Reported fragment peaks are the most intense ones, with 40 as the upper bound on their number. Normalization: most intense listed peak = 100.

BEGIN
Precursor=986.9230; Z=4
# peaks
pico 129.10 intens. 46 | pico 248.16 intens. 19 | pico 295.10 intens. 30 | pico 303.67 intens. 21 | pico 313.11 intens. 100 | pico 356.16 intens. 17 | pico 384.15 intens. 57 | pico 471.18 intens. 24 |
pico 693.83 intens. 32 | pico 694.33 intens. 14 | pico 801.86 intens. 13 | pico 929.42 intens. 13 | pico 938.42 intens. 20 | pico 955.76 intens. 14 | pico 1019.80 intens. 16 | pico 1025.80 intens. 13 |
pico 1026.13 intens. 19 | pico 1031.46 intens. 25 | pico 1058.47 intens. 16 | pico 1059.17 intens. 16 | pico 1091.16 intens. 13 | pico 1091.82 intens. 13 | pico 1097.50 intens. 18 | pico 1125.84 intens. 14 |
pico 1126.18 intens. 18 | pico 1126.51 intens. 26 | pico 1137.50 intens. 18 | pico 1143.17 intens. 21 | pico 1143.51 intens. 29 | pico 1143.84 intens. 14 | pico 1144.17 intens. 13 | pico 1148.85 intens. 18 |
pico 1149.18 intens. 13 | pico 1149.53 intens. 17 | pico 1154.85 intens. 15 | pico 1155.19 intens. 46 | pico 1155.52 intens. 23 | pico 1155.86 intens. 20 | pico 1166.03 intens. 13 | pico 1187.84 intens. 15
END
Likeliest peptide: unidentified
Neutral mass: 3943.663 Da

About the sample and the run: Sample organism: Homo sapiens. Experimental condition: material: cultured cells (cell line). Which instrument? Q Exactive HF. Fragments were measured at unit resolution, so match them within 0.5 m/z.